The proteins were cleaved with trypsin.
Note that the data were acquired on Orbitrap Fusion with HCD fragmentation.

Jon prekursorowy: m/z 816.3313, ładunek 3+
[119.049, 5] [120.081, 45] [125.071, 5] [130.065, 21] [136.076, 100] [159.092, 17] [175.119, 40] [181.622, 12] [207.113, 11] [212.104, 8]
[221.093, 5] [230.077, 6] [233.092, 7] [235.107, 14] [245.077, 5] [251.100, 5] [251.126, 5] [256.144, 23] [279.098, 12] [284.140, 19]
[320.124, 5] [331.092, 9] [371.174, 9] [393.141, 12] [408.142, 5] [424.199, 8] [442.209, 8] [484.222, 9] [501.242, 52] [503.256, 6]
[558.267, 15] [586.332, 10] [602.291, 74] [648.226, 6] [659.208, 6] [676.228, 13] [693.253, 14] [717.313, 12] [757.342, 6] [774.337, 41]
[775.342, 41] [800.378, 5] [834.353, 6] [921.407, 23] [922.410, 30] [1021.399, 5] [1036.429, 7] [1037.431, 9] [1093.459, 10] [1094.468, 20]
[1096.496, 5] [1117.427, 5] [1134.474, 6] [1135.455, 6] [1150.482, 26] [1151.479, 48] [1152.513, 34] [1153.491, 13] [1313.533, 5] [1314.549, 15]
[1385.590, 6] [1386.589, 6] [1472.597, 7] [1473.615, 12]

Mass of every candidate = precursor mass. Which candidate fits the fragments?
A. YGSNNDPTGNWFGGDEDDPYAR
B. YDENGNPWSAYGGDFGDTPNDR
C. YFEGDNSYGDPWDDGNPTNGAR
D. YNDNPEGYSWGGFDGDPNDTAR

B, YDENGNPWSAYGGDFGDTPNDR. Matched ions (b and y): 3 for A, 14 for B, 1 for C and 2 for D.

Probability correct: 99%
Identified fragments: 175.12 y1, 501.24 y4, 251.13 y4(2+), 602.29 y5, 717.31 y6, 774.34 y7, 921.41 y8, 1036.43 y9, 1093.46 y10, 1150.48 y11, 1313.53 y12, 279.10 b2, 408.14 b3, 693.25 b6, 484.22 y4-NH3, 676.23 b6-NH3, 1117.43 b10-NH3, 251.10 a2, 207.11 internal AY-CO, 212.10 internal NP, 221.09 internal YG, 230.08 internal ND, 235.11 internal AY, 245.08 internal DE, 256.14 internal PW-CO, 284.14 internal PW, 320.12 internal GDF, 371.17 internal PWS, 393.14 internal YGGD, 442.21 internal PWSA, 120.08 Imm-F, 136.08 Imm-Y, 159.09 Imm-W, 775.34 y7 iso1, 1037.43 y9 iso1